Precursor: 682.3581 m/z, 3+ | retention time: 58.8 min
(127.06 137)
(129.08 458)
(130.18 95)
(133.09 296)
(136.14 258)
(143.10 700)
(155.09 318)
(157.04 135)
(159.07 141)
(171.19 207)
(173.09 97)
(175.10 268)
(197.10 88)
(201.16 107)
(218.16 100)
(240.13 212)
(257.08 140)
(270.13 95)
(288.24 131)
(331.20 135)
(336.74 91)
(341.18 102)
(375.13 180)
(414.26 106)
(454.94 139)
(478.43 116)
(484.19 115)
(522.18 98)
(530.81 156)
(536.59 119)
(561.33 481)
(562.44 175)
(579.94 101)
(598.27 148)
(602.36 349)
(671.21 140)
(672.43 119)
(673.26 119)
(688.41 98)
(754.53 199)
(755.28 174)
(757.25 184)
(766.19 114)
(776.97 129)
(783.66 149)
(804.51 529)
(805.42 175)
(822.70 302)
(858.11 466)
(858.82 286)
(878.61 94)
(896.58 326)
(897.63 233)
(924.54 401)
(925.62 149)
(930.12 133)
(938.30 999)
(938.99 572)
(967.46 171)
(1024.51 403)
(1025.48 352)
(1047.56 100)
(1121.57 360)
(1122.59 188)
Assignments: y1 at 175.10, y3 at 375.13, y5 at 602.36, y7 at 804.51, y8 at 967.46, y9 at 1024.51, y10 at 1121.57, y10++ at 561.33, y14++ at 766.19, y15++ at 822.70, y16++ at 858.11, y17++ at 938.30, b2 at 171.19, b3 at 331.20, b9 at 924.54, b11-H2O++ at 530.81, a2 at 143.10, imm(Y) at 136.14, y7 M+1 at 805.42, b9 M+1 at 925.62, y10 M+1 at 1122.59
Likeliest peptide: GIC[Carbamidomethyl]ALRPGVPGYSDNITVR
Estimated confidence: 99%
Modifications: carbamidomethylation on C3
Calculated mass: 2044.0524 Da
Precursor error: +0.0 ppm
Share of listed intensity explained: 49%
Backbone bonds with an ion: 11 of 18
Protein match: Polyphosphate kinase (ppk, A0QUZ3)
Location: 619-637
Measured neutral mass: 2044.052 Da
Order not shown by the fragments: G1-I2, R6-V9, S13-D14, N15-I16, T17-V18

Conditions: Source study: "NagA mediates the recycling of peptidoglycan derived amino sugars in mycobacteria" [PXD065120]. Organism: Mycolicibacterium smegmatis. The sample: material: whole cells; medium: Middlebrook 7H9; time: mid-exponential phase (OD600 0.8); genotype: nagA deletion mutant. Proteins were proteolysed with trypsin. Instrument of acquisition: Orbitrap Fusion. Fragment tolerance: 0.5 m/z.